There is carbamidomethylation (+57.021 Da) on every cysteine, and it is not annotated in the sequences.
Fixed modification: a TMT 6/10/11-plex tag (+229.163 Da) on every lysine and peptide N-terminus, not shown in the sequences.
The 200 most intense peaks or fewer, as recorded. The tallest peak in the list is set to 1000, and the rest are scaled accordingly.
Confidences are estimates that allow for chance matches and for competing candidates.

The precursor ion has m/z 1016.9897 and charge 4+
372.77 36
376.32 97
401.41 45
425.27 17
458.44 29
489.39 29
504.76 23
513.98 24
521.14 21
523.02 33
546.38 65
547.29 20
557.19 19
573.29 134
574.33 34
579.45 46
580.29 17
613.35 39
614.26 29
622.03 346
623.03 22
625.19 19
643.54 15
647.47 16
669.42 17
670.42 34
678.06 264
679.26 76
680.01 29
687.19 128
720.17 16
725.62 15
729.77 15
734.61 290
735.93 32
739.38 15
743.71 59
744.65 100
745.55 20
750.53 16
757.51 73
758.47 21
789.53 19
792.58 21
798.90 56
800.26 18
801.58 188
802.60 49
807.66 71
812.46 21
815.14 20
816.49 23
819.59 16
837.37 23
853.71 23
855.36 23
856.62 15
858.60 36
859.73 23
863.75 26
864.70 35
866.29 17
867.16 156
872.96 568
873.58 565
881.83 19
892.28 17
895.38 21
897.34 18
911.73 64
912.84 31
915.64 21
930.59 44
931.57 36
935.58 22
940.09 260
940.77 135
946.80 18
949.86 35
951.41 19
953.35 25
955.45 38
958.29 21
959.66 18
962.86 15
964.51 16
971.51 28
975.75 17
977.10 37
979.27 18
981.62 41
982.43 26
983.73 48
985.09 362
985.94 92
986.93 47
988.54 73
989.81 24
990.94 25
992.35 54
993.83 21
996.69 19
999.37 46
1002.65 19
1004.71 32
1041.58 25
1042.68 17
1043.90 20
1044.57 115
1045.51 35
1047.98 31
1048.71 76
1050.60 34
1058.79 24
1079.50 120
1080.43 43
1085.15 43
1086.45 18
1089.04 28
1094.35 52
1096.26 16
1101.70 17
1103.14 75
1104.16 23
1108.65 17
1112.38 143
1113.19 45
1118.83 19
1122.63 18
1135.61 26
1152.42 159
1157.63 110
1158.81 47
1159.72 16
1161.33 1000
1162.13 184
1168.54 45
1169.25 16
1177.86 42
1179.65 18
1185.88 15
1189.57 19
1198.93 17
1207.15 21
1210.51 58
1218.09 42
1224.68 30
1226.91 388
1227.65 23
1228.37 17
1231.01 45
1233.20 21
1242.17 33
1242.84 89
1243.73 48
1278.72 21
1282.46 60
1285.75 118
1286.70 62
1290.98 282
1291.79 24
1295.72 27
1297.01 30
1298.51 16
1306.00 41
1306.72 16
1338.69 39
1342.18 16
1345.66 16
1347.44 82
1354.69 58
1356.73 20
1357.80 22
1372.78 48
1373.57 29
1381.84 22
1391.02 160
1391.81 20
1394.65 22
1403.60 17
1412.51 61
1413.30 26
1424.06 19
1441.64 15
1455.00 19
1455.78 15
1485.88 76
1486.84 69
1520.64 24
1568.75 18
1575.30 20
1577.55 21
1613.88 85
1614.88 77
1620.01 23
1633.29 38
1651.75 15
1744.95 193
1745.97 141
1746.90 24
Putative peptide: EVDPSTGELQSLQMPESEGPS[Phospho]SLDPSQEGPTGLK (low); EVDPSTGELQSLQMPESEGPSS[Phospho]LDPSQEGPTGLK (very low); EVDPSTGELQSLQMPES[Phospho]EGPSSLDPSQEGPTGLK (very low)
The fragments leave the site open.
Protein match: Sequestosome-1 (SQSTM1, Q13501)
Location: 345-378
Labelled peaks (top candidate): 376.32 y1 | 489.39 y2 | 546.38 y3 | 744.65 y5 | 801.58 y6 | 930.59 y7 | 1242.84 y10 | 622.03 y10++ | 1357.80 y11 | 940.09 y16++ | 1161.33 y20++ | 1226.91 y21++ | 1290.98 y22++ | 1347.44 y23++ | 1391.02 y24++ | 573.29 b3 | 670.42 b4 | 757.51 b5 | 858.60 b6 | 1044.57 b8 | 1157.63 b9 | 1285.75 b10 | 1372.78 b11 | 687.19 b11++ | 1485.88 b12 | 1613.88 b13 | 1744.95 b14 | 872.96 b14++ | 1112.38 y20-H3PO4++ or y19++ | 547.29 y3 isotope | 574.33 b3 isotope | 745.55 y5 isotope | 758.47 b5 isotope | 802.60 y6 isotope | 859.73 b6 isotope | 1045.51 b8 isotope | 1158.81 b9 isotope | 1243.73 y10 isotope | 1286.70 b10 isotope | 1486.84 b12 isotope | 1614.88 b13 isotope | 1745.97 b14 isotope

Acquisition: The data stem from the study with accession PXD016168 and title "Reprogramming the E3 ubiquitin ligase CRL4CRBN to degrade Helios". The sample was taken from Homo sapiens. Conditions of this sample: run type: fraction series; strain: Jurkat; material: cells; health: T-cell acute lymphoblastic leukemia cell line; time: 4 hours; tmt channels: vehicle (DMSO) x3, ALV1 1 µM, ALV2 1 µM; fraction: 18. Digestion enzyme: trypsin. Data were collected with CID fragmentation on Orbitrap Fusion Lumos. Fragment m/z values are accurate only to about 0.5.